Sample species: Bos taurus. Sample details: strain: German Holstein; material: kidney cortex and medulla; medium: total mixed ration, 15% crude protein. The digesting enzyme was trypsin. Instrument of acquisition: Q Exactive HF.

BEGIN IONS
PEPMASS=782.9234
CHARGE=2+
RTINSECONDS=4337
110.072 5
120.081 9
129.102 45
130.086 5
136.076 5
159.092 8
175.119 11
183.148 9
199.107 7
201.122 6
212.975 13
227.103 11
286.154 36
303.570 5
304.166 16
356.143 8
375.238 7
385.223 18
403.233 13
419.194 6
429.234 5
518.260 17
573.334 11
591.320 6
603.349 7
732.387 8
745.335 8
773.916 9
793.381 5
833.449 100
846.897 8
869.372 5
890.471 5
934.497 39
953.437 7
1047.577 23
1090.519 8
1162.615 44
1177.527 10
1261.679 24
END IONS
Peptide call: (+27.99)-FKVDLTPYPTISR - 85%
Mods: formylation on the N-terminus; Calculated monoisotopic mass: 1563.8297 Da; Precursor error: +1.6 ppm; Backbone bonds with an ion: 8 of 12; Source protein: Maleylacetoacetate isomerase (GSTZ1, A0AAA9TXU3); Species: Bos taurus; Neutral mass: 1563.832 Da
Fragment matches: 175.119: y(1), 375.238: y(3), 573.334: y(5), 833.449: y(7), 934.497: y(8), 1047.577: y(9), 1162.615: y(10), 1261.679: y(11), 304.166: b(2), 403.233: b(3), 518.260: b(4), 732.387: b(6), 286.154: b(2)-H2O, 385.223: b(3)-H2O, 773.916: parent-H2O++, 199.107: int. TP, 201.122: int. IS, 429.234: int. VDLT, 120.081: immonium F, 136.076: immonium Y